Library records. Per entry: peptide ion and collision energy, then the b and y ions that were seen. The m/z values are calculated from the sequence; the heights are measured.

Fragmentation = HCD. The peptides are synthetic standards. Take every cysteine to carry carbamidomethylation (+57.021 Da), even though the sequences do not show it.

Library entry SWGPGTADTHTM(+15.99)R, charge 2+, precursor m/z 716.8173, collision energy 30
580.262/100% "y11++",551.751/76% "y10++",1159.516/30% "y11",661.309/27% "y5",847.373/25% "y7",274.119/21% "b2"
1005.442/19% "y9",1102.495/10% "y10",776.336/10% "y6",948.420/10% "y8",423.202/8% "y3",331.140/8% "b3"
673.301/7% "y12++",560.261/7% "y4",474.714/7% "y8++",175.119/6% "y1"

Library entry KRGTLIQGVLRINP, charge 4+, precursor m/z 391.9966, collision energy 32
116.071/100% "y1",612.377/70% "y11++",612.383/70% "y5",556.357/62% "b5",335.224/41% "b6++",669.441/36% "b6"
408.263/26% "b11+++",611.891/23% "b11++",427.764/22% "b8++",278.682/20% "b5++",499.299/17% "y4",399.253/15% "b7++"
768.473/7% "y7",668.433/6% "b12++",854.521/5% "b8",443.272/5% "b4",230.114/4% "y2",266.505/4% "b7+++"

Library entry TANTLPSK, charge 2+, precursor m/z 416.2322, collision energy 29
331.198/100% "y3",659.372/83% "y6",173.092/45% "b2",147.113/26% "y1",730.409/19% "y7",444.282/14% "y4"
545.329/8% "y5",234.145/4% "y2"

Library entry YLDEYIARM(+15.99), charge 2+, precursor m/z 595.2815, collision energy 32
913.408/100% "y7",166.053/43% "y1",506.276/42% "y4",669.339/32% "y5",393.191/27% "y3",277.155/26% "b2"
392.182/23% "b3",798.381/22% "y6",1026.492/11% "y8",521.224/7% "b4",322.154/5% "y2"

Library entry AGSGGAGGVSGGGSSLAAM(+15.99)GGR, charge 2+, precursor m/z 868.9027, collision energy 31
1123.516/100% "y13",1036.484/54% "y12",578.271/33% "y6",1336.627/31% "y16",507.234/25% "y5",1279.606/18% "y15"
979.463/18% "y11",614.289/18% "b9",289.162/16% "y3",330.141/15% "b5",436.197/14% "y4",1222.584/13% "y14"
922.441/12% "y10",175.119/11% "y1",401.178/11% "b6",865.420/10% "y9",778.388/10% "y8",515.221/9% "b8"
761.357/7% "y19++",691.356/6% "y7",1407.665/6% "y17",701.321/6% "b10",668.817/6% "y16++",640.307/5% "y15++"
704.336/5% "y17++",959.418/4% "b14",216.098/4% "b3",273.119/4% "b4",232.140/4% "y2",129.066/3% "b2"

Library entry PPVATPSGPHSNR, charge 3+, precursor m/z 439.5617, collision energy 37
851.412/100% "y8",426.210/82% "y8++",754.359/33% "y7",376.194/30% "y3",667.327/28% "y6",1023.497/26% "y10"
513.253/23% "y4",610.306/21% "y5",610.313/21% "y12++",377.683/18% "y7++",466.266/14% "b5",476.733/14% "y9++"
334.167/13% "y6++",952.460/12% "y9",175.119/11% "y1",257.130/11% "y4++",305.656/9% "y5++",365.218/7% "b4"
195.113/5% "b2",289.162/5% "y2",294.181/5% "b3",1122.565/4% "y11",512.252/4% "y10++",707.372/3% "b8"
561.786/1% "y11++"

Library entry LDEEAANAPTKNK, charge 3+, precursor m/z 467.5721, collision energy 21
586.799/100% "y11++",644.312/93% "y12++",229.118/36% "b2",522.278/23% "y10++",457.756/23% "y9++",422.238/10% "y8++"
358.161/6% "b3",294.179/5% "y5++",147.113/4% "y1",386.719/3% "y7++",131.081/2% "y2++"

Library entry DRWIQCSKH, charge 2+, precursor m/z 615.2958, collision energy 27
156.077/100% "y1",1074.515/58% "b8",557.782/17% "y8++",946.420/7% "b7",699.357/7% "b5",571.299/6% "b4"
859.388/4% "b6",531.234/3% "y4",272.135/2% "b2",284.172/2% "y2",958.456/2% "y7",537.761/2% "b8++"
772.377/2% "y6"

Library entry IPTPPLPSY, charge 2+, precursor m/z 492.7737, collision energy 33
182.081/100% "y1",619.381/95% "b6",366.166/57% "y3",506.297/33% "b5",269.113/25% "y2",803.466/17% "b8"
211.144/11% "b2",409.245/11% "b4",312.192/9% "b3"